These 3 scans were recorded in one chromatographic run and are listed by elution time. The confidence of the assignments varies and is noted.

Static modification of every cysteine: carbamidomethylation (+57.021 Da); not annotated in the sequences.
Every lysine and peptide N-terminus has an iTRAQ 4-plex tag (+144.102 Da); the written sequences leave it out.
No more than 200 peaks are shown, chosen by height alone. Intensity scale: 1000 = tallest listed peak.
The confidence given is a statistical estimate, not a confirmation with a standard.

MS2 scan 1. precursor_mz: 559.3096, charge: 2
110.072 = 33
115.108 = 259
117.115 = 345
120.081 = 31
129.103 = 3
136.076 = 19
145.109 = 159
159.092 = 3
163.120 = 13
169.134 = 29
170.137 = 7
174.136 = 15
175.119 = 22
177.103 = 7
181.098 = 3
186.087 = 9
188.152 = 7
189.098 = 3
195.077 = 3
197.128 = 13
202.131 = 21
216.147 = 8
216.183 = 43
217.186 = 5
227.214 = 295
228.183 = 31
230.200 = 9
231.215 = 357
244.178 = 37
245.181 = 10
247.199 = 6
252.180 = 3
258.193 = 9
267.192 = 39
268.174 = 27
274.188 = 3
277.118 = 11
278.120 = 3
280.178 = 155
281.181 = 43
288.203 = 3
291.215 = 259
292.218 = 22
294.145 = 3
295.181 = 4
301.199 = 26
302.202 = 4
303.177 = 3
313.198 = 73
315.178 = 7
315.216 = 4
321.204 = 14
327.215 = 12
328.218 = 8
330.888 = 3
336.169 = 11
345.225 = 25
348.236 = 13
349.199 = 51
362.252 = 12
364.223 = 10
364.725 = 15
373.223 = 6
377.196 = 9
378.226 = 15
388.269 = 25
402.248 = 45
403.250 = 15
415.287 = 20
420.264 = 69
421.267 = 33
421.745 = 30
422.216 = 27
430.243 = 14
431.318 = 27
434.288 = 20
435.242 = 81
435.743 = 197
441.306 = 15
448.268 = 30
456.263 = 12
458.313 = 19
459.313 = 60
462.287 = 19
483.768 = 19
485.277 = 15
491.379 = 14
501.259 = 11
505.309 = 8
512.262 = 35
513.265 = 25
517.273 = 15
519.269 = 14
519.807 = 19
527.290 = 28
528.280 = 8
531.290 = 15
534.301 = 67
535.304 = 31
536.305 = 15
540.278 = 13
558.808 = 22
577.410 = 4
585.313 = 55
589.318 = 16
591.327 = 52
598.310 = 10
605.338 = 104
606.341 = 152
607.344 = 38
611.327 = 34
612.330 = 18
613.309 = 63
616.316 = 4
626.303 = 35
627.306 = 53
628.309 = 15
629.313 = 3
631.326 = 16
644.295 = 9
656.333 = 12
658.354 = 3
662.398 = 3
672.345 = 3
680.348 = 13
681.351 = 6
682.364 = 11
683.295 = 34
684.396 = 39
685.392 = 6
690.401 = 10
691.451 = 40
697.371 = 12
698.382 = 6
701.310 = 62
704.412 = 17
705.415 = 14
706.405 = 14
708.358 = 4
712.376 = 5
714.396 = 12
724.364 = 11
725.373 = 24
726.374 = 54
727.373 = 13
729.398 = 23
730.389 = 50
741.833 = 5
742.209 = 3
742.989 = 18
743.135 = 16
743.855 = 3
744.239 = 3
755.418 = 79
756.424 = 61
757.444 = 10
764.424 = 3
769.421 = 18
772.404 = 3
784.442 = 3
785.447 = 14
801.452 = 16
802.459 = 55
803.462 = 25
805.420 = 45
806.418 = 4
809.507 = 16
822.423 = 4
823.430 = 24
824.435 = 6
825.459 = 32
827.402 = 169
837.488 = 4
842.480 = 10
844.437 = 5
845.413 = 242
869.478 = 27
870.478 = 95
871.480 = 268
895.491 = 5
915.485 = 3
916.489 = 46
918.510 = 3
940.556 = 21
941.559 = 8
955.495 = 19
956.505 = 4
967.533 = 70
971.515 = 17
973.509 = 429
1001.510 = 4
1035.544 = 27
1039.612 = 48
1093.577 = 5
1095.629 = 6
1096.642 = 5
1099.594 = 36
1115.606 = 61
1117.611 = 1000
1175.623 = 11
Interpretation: GFIEVDK with a sodium ion in place of a proton (+21.982 Da); the site is not settled, low, 40%; else another sequence or form, low, 60%
Assigned peaks: 115.108 -> tag reporter, 117.115 -> tag reporter, 120.081 -> imm F, 145.109 -> cleaved tag, 174.136 -> a1, 202.131 -> b1, 274.188 -> y1-NH3, 291.215 -> y1, 292.218 -> y1 M+1, 321.204 -> a2, 349.199 -> b2, 434.288 -> a3, 462.287 -> b3, 527.290 -> y3, 591.327 -> b4, 656.333 -> y4, 662.398 -> a5, 690.401 -> b5, 769.421 -> y5, 827.402 -> b6, 916.489 -> y6, 1117.611 -> parent

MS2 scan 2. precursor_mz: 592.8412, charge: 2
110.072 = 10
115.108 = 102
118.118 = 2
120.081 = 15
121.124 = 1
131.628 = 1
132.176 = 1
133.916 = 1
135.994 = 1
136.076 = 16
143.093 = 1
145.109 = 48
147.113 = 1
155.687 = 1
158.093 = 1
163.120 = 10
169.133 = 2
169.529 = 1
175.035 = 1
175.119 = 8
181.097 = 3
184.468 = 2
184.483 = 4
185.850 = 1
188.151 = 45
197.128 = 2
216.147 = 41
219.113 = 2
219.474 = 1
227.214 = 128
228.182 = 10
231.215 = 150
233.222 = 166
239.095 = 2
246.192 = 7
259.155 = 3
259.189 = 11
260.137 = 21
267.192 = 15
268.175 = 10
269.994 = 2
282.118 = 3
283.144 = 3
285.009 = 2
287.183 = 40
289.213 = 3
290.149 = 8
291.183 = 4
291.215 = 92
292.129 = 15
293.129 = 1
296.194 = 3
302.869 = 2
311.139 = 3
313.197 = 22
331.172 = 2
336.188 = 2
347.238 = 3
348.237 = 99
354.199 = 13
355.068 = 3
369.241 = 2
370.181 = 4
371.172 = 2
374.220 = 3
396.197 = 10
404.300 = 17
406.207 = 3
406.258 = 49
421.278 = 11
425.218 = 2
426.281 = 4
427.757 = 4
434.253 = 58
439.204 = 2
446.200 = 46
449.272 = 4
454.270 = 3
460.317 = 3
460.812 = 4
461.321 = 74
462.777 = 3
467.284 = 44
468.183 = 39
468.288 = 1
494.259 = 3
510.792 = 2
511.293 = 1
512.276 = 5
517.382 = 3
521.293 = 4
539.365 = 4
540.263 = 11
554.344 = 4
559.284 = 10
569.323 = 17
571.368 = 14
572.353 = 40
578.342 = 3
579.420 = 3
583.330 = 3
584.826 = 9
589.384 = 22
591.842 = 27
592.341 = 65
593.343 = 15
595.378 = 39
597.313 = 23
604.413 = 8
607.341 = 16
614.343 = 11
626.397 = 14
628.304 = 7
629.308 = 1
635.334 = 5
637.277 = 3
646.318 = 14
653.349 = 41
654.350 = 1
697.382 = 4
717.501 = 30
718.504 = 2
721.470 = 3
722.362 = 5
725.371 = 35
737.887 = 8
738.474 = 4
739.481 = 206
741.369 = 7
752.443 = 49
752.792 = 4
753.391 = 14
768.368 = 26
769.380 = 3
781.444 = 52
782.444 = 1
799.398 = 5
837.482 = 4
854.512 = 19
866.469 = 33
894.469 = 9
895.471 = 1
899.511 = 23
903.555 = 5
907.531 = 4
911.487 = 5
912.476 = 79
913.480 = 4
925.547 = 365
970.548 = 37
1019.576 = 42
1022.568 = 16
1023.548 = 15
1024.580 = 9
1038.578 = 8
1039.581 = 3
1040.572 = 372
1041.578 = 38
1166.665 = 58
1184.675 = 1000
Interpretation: unidentified

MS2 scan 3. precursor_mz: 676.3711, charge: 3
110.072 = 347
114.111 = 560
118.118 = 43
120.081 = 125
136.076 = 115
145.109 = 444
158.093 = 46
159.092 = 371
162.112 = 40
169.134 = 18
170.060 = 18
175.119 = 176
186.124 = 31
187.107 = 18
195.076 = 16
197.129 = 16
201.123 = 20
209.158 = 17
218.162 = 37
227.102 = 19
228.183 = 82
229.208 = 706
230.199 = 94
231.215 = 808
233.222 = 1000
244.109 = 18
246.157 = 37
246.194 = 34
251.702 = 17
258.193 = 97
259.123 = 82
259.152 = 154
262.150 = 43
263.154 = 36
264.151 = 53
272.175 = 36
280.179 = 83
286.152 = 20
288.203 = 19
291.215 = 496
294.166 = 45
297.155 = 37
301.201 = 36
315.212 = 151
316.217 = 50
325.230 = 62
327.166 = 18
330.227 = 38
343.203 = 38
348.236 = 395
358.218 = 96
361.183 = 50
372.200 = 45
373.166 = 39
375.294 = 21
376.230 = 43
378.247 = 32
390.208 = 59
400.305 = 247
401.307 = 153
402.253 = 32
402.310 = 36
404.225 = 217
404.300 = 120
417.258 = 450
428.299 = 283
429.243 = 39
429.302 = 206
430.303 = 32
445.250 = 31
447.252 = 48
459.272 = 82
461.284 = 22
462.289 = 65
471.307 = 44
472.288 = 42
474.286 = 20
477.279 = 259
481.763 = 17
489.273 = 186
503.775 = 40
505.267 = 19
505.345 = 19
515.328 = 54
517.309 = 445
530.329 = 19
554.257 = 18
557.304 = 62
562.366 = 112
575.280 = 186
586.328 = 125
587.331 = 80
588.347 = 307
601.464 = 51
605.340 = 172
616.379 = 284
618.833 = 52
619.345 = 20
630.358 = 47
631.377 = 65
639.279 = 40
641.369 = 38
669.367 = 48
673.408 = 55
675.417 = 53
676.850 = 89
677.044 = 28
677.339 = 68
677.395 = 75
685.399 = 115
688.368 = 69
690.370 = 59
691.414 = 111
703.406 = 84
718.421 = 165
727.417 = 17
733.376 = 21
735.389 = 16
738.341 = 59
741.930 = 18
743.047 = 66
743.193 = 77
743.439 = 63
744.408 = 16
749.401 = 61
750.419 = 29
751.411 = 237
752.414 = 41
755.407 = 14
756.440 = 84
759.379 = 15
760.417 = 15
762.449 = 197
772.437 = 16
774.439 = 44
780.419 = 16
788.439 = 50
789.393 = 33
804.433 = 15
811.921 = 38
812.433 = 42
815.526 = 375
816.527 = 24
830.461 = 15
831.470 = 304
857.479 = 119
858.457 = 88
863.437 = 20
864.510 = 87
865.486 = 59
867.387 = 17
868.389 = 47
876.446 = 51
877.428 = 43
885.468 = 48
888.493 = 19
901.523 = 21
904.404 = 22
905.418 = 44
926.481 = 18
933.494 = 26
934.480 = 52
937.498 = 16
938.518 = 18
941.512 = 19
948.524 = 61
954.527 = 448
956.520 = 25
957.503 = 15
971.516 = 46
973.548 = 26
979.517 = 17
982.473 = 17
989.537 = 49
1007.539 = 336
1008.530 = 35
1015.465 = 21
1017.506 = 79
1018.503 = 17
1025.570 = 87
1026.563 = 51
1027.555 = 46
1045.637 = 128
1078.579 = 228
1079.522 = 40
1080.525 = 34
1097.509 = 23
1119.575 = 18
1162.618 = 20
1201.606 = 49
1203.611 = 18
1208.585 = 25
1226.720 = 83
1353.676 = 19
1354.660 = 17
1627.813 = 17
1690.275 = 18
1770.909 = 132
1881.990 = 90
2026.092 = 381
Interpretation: SGTVVYLHAPPETLLER selected as M+1, fairly high, 90%
Modified residues: only the fixed ones
Organism: Neisseria gonorrhoeae
Residues the ladder does not order: S1-T3, L14-E16
Assigned peaks: 110.072 -> imm H, 114.111 -> tag reporter, 136.076 -> imm Y, 145.109 -> cleaved tag, 158.093 -> y1-NH3, 175.119 -> y1, 286.152 -> y2-H2O, 372.200 -> b3-H2O, 390.208 -> b3, 429.243 -> y7^2, 461.284 -> a4, 489.273 -> b4, 530.329 -> y4, 588.347 -> b5, 631.377 -> y5, 751.411 -> b6, 752.414 -> b6 M+1, 760.417 -> y6, 857.479 -> y7, 864.510 -> b7, 937.498 -> y8-NH3, 954.527 -> y8, 1007.539 -> y9-H2O, 1008.530 -> y9-NH3, 1025.570 -> y9, 1162.618 -> y10

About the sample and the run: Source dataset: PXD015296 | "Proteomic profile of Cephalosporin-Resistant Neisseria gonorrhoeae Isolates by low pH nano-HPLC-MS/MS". Sample from Neisseria gonorrhoeae. enzyme=trypsin. Instrument: Q Exactive.